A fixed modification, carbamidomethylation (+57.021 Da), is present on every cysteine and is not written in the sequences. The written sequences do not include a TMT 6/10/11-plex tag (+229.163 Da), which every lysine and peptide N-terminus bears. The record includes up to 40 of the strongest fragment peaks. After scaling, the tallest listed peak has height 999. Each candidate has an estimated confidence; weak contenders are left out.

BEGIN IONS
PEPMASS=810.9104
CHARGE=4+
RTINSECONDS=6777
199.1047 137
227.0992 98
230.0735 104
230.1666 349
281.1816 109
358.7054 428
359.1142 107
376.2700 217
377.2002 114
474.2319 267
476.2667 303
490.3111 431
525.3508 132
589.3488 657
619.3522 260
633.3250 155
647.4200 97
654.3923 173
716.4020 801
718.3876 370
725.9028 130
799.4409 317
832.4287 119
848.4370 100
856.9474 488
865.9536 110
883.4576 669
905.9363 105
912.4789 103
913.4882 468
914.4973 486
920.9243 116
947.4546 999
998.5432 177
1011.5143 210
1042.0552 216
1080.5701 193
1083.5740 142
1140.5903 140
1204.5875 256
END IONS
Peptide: M[Oxidation]VIENDLSGLIDFTRLPS[Phospho]PTPENK
Est. probability: 85%
Runners-up: M[Oxidation]VIENDLSGLIDFT[Phospho]RLPSPTPENK (prob. 5%)
These differ only in where the modification sits.
PTMs: oxidation on M1 and phosphorylation on S18 | Elemental formula: C134[13C]8H233N32[15N]2O47PS | Precursor mass error: -13.3 ppm | Intensity explained: 88% | Bond coverage: 14 of 23 | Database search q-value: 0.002 | Protein's organism: Mus musculus | Order taken from the database: L7-G9, D12-P17, P19-T20
Peak labels under the best match: 376.2700 -> y1 | 490.3111 -> y2 | 619.3522 -> y3 | 716.4020 -> y4 | 358.7054 -> y4^2+ | 914.4973 -> y6 | 905.9363 -> y13^2+ | 377.2002 -> b1 | 476.2667 -> b2 | 589.3488 -> b3 | 718.3876 -> b4 | 832.4287 -> b5 | 947.4546 -> b6 | 1204.5875 -> b9 | 1080.5701 -> b17^2+ | 799.4409 -> y5-18 | 725.9028 -> y11-98^2+ | 856.9474 -> y13-98^2+ | 913.4882 -> y14-98^2+ | 998.5432 -> y16-98^2+ | 1042.0552 -> y17-98^2+ | 525.3508 -> b3-64 | 654.3923 -> b4-64 | 883.4576 -> b6-64 | 1083.5740 -> b8-64 | 1140.5903 -> b9-64 | 199.1047 -> internal PT | 227.0992 -> internal PE | 230.0735 -> internal ND | 359.1142 -> internal END | 230.1666 -> intact tag

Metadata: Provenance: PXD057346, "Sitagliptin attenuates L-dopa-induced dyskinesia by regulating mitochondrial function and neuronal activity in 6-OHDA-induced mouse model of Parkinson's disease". The sample derives from Mus musculus. The protease used was trypsin. Instrument: Orbitrap Exploris 240 (fragmentation by HCD).